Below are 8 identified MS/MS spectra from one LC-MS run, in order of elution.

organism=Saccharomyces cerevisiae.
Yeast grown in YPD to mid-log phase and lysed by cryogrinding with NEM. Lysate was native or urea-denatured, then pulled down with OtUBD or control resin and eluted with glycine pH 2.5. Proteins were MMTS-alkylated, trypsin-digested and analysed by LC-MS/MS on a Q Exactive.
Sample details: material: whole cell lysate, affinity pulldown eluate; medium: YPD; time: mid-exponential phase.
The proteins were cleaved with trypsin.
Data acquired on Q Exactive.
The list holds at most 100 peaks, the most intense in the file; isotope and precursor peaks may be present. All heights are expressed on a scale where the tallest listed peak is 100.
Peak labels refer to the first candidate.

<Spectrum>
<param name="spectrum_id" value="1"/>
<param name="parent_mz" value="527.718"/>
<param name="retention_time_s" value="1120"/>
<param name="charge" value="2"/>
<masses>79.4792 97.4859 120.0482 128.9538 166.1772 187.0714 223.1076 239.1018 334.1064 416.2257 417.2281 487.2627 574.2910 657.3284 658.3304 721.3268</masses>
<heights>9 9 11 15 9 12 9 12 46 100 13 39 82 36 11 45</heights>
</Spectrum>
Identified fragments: 187.07 = b2+, 334.11 = b3+, 416.23 = y4+, 417.23 = y4+ 13C, 487.26 = y5+, 574.29 = y6+, 657.33 = y7-CH4SO+, 658.33 = y7-CH4SO+ 13C, 721.33 = y7+
Peptide call: DAM[Oxidation]M[Oxidation]SAPGSR [99%]
Calculated mass: 1053.4219 Da
Backbone bonds with an ion: 5 of 9
From protein: ATP-dependent RNA helicase DED1 (DED1, P06634)
Observed mass: 1053.421 Da
Order taken from the database: D1-A2, P7-R10

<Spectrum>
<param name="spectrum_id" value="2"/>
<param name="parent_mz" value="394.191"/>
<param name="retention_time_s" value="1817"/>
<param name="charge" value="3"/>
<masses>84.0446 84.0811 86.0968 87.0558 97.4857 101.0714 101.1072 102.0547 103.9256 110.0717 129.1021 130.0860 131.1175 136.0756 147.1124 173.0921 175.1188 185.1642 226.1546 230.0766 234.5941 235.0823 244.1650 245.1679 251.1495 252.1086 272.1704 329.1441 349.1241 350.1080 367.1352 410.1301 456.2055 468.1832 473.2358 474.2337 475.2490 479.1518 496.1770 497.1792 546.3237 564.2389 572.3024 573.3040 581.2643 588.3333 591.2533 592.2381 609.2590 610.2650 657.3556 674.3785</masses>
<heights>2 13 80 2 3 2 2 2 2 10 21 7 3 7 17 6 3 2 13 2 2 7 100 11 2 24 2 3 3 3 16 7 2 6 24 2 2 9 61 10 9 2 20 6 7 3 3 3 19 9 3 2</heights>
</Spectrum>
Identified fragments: 84.04 = imm(E-H2O), 84.08 = imm(K-NH3), 86.10 = imm(L/I), 87.06 = a1+, 101.11 = imm(K), 102.05 = imm(E), 110.07 = imm(H), 129.10 = y1-H2O+, 130.09 = y1-NH3+, 147.11 = y1+, 226.15 = y2-H2O+, 230.08 = int ND, 235.08 = b2-NH3+, 244.17 = y2+, 245.17 = y2+ 13C, 252.11 = b2+, 329.14 = int VND, 349.12 = b3-H2O+, 350.11 = b3-NH3+, 367.14 = b3+, 456.21 = y4-NH3+, 468.18 = a4+, 473.24 = y4+, 479.15 = b4-NH3+, 496.18 = b4+, 497.18 = b4+ 13C, 572.30 = y5+, 573.30 = y5+ 13C, 581.26 = a5+, 591.25 = b5-H2O+, 592.24 = b5-NH3+, 609.26 = b5+, 610.27 = b5+ 13C
Peptide call: NHDEIVNDPK [99%]
Calculated mass: 1179.5520 Da
Backbone bonds with an ion: 7 of 9
From protein: Protein disulfide-isomerase (PDI1, P17967)
Observed mass: 1179.551 Da
Order taken from the database: N1-H2, N7-D8

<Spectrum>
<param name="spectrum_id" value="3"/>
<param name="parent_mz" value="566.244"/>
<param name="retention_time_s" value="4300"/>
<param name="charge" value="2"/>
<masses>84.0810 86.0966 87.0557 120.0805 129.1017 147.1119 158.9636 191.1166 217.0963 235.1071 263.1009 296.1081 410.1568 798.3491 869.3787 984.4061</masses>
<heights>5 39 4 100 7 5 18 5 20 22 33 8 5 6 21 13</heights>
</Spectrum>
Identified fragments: 84.08 = imm(K-NH3), 87.06 = imm(N), 120.08 = imm(F), 129.10 = y1-H2O+, 147.11 = y1+, 235.11 = a2+, 263.10 = b2+, 296.11 = y2+, 798.35 = y7+, 869.38 = y8+, 984.41 = y9+
Peptide call: FDATNTSVC[Methylthio]K [99%]
Calculated mass: 1130.4736 Da
Backbone bonds with an ion: 5 of 9
From protein: Eukaryotic translation initiation factor 2A (YGR054W, P53235)
Observed mass: 1130.473 Da
Order taken from the database: T4-V8

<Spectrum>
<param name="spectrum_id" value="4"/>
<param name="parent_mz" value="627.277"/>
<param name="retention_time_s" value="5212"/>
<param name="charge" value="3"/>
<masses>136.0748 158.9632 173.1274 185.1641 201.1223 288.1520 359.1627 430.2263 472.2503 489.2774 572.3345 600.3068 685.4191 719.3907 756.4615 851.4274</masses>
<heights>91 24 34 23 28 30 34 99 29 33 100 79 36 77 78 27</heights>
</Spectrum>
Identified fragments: 136.07 = imm(Y), 359.16 = b3+, 430.23 = y4+, 472.25 = b4+, 600.31 = b5+
Peptide call: RSDLQFYDM[Oxidation]DYPGEK [90%]
Calculated mass: 1878.8094 Da
Backbone bonds with an ion: 4 of 14
From protein: Eukaryotic translation initiation factor 3 subunit B (PRT1, P06103)
Observed mass: 1878.809 Da
Order taken from the database: R1-D3, F6-Y11, P12-K15

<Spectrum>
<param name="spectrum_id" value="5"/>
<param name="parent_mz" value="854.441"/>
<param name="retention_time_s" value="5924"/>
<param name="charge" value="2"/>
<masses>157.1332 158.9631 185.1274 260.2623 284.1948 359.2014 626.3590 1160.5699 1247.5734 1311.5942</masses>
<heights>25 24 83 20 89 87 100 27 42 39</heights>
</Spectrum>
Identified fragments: 157.13 = a2+, 185.13 = b2+, 284.19 = b3+, 359.20 = y3+, 626.36 = y6+, 1160.57 = y12-CH4SO+, 1311.59 = y13+
Peptide call: AIVLSGGSSM[Oxidation]YPGLPSR [90%]
Calculated mass: 1706.8662 Da
Backbone bonds with an ion: 5 of 16
From protein: Actin-related protein 2 (ARP2, P32381)
Observed mass: 1706.867 Da
Order taken from the database: A1-I2, S5-Y11, P12-L14, P15-R17

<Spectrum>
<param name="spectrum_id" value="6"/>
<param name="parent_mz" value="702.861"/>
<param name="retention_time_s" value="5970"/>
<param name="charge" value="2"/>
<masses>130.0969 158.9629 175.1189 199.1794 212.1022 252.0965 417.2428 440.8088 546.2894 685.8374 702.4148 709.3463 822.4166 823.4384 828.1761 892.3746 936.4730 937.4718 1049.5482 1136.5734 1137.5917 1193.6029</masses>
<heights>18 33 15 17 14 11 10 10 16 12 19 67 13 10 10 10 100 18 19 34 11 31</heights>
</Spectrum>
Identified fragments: 175.12 = y1+, 212.10 = b2+, 252.10 = b3-NH3+, 417.24 = y3+, 546.29 = y4+, 709.35 = y5+, 822.42 = y6+, 936.47 = y7+, 937.47 = y7+ 13C, 1049.55 = y8+, 1136.57 = y9+, 1193.60 = y10+
Peptide call: NPGSINIYEIER [99%]
Calculated mass: 1403.7045 Da
Backbone bonds with an ion: 9 of 11
From protein: Eukaryotic translation initiation factor 3 subunit I (TIF34, P40217)
Observed mass: 1403.707 Da
Order taken from the database: N1-P2, I10-E11

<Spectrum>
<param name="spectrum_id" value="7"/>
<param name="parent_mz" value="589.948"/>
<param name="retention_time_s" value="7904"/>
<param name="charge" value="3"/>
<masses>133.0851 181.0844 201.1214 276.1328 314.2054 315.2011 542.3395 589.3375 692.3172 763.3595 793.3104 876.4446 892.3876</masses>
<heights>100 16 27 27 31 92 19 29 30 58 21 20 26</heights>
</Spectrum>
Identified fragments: 201.12 = y2-NH3+, 315.20 = y3+, 692.32 = y6+, 763.36 = y7+, 793.31 = b7+, 876.44 = y8+, 892.39 = b8+
Peptide call: KATVDEC[Methylthio]VLADFDPAK [90%]
Calculated mass: 1766.8219 Da
Backbone bonds with an ion: 5 of 15
From protein: Mitochondrial protein import protein MAS5 (YDJ1, P25491)
Observed mass: 1766.822 Da
Order taken from the database: K1-C7, D11-D13, P14-K16

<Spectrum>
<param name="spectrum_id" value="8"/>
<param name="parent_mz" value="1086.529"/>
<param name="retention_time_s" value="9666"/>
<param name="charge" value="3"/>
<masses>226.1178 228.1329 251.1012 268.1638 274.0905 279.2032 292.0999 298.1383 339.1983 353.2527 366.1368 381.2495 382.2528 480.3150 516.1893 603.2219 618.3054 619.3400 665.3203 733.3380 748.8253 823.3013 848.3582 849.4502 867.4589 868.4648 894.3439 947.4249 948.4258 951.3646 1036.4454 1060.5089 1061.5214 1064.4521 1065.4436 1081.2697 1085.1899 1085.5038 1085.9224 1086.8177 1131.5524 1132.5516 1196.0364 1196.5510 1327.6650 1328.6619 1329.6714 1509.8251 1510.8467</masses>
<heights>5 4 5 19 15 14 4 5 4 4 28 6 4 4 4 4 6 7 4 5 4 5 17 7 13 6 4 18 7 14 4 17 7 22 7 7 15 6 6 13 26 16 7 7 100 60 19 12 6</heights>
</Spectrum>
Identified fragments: 251.10 = int YS, 268.16 = int GLP, 339.20 = int AGLP, 381.25 = int LPVA, 480.32 = int PVAIV, 516.19 = int PPTAC[Methylthio], 603.22 = int PPTAC[Methylthio]S, 618.31 = y5+, 619.34 = b6+, 733.34 = y6+, 848.36 = y7+, 849.45 = b8-H2O+, 867.46 = b8+, 868.46 = b8+ 13C, 947.42 = y8+, 948.43 = y8+ 13C, 1060.51 = y9+, 1061.52 = y9+ 13C, 1131.55 = y10+, 1132.55 = y10+ 13C, 1327.67 = y12+, 1328.66 = y12+ 13C, 1329.67 = y12+ 13C2
Peptide call: LVYSGVFTPPTAC[Methylthio]SYGAGLPVAIVDDQDEVK [90%]
Calculated mass: 3256.5672 Da
Backbone bonds with an ion: 9 of 30
From protein: Protein YGP1 (YGP1, P38616)
Observed mass: 3256.565 Da
Order taken from the database: L1-V6, F7-T8, P9-L19, P20-V21, Q27-K31